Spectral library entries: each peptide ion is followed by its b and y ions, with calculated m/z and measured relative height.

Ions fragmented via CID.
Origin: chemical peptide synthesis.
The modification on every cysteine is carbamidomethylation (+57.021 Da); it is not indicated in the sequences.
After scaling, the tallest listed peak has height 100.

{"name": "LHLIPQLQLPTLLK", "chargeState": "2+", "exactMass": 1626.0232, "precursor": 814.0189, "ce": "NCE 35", "ms2": [[251.150,10,"b2"],[364.234,35,"b3"],[477.318,19,"b4"],[571.381,5,"y5"],[575.863,2,"y10 2+"],[684.465,4,"y6"],[740.966,2,"b13 2+"],[757.477,4,"y13 2+"],[925.608,2,"y8"],[943.572,2,"b8"],[1056.656,5,"b9"],[1150.719,100,"y10"],[1263.803,12,"y11"],[1376.888,12,"y12"],[1480.925,1,"b13"]]}

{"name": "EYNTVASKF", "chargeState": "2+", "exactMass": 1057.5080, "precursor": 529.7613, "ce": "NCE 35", "ms2": [[166.086,12,"y1"],[293.113,4,"b2"],[294.181,9,"y2"],[381.213,31,"y3"],[407.156,2,"b3"],[447.222,13,"b8 2+"],[452.250,100,"y4"],[465.240,2,"y8 2+"],[508.204,5,"b4"],[551.319,21,"y5"],[607.272,9,"b5"],[652.366,9,"y6"],[678.309,3,"b6"],[765.341,3,"b7"],[766.409,13,"y7"],[893.436,11,"b8"]]}

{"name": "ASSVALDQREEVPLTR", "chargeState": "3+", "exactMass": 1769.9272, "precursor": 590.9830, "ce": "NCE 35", "ms2": [[243.655,11,"y4 2+"],[293.190,1,"y5 2+"],[345.177,4,"b4"],[389.251,2,"y3"],[416.214,4,"b5"],[464.746,4,"b9 2+"],[486.303,46,"y4"],[500.283,7,"y8 2+"],[529.298,13,"b6"],[564.312,26,"y9 2+"],[585.372,7,"y5"],[621.826,33,"y10 2+"],[643.323,38,"b12 2+"],[644.325,5,"b7"],[678.367,33,"y11 2+"],[691.849,2,"b13 2+"],[714.414,100,"y6"],[748.391,1,"b14 2+"],[763.420,20,"y13 2+"],[772.384,4,"b8"],[798.915,3,"b15 2+"],[806.936,50,"y14 2+"],[843.457,4,"y7"],[850.452,3,"y15 2+"],[1186.570,1,"b11"],[1285.638,2,"b12"]]}

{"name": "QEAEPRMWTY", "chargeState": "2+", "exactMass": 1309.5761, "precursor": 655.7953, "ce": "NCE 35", "ms2": [[258.108,5,"b2"],[283.129,13,"y2"],[329.146,3,"b3"],[427.205,3,"y6 2+"],[458.188,8,"b4"],[469.208,3,"y3"],[491.726,4,"y7 2+"],[514.735,2,"b8 2+"],[527.245,3,"y8 2+"],[555.241,1,"b5"],[565.258,18,"b9 2+"],[600.249,3,"y4"],[711.342,1,"b6"],[756.350,2,"y5"],[842.383,2,"b7"],[853.403,100,"y6"],[982.445,7,"y7"],[1028.462,6,"b8"],[1053.482,16,"y8"],[1129.510,2,"b9"]]}

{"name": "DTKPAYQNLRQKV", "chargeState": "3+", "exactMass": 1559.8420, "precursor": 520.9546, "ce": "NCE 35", "ms2": [[217.082,1,"b2"],[443.267,5,"y7 2+"],[459.719,2,"b8 2+"],[513.267,1,"b5"],[530.341,2,"y4"],[560.317,4,"y9 2+"],[594.312,1,"b10 2+"],[608.844,100,"y10 2+"],[643.425,2,"y5"],[658.341,5,"b11 2+"],[672.891,16,"y11 2+"],[676.330,2,"b6"],[722.389,10,"b12 2+"],[723.415,4,"y12 2+"],[757.468,3,"y6"]]}

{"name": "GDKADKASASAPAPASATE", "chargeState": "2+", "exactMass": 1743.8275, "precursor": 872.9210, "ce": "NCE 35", "ms2": [[372.188,4,"b4"],[407.177,2,"y4"],[487.215,14,"b5"],[550.273,1,"b12 2+"],[575.267,71,"y6"],[585.791,4,"b13 2+"],[615.310,10,"b6"],[629.817,3,"y14 2+"],[634.318,2,"b14 2+"],[646.304,6,"y7"],[669.836,9,"b15 2+"],[686.347,11,"b7"],[687.331,3,"y15 2+"],[713.352,13,"b16 2+"],[722.849,2,"y16 2+"],[743.357,81,"y8"],[748.871,32,"b17 2+"],[773.379,15,"b8"],[786.897,40,"y17 2+"],[799.394,28,"b18 2+"],[814.394,24,"y9"],[844.416,26,"b9"],[901.426,11,"y10"],[931.448,26,"b10"],[972.463,9,"y11"],[1002.485,85,"b11"],[1059.495,12,"y12"],[1099.538,5,"b12"],[1130.532,13,"y13"],[1170.575,100,"b13"],[1258.627,17,"y14"],[1267.628,2,"b14"],[1338.665,12,"b15"],[1373.654,6,"y15"],[1425.697,2,"b16"],[1444.691,7,"y16"],[1496.734,2,"b17"]]}

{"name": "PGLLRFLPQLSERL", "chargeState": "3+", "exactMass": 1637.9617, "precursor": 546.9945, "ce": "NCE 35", "ms2": [[268.166,5,"b3"],[269.179,7,"b5 2+"],[288.203,4,"y2"],[309.184,3,"y5 2+"],[342.713,6,"b6 2+"],[381.250,4,"b4"],[399.255,50,"b7 2+"],[417.246,8,"y3"],[421.740,100,"y7 2+"],[447.782,27,"b8 2+"],[478.282,2,"y8 2+"],[504.278,73,"y4"],[511.811,79,"b9 2+"],[537.351,6,"b5"],[568.353,15,"b10 2+"],[611.869,5,"b11 2+"],[617.362,61,"y5"],[629.867,18,"y10 2+"],[676.390,2,"b12 2+"],[684.419,12,"b6"],[686.409,42,"y11 2+"],[742.951,47,"y12 2+"],[745.420,19,"y6"],[754.441,2,"b13 2+"],[771.462,95,"y13 2+"],[797.503,74,"b7"],[842.473,50,"y7"],[1022.615,8,"b9"]]}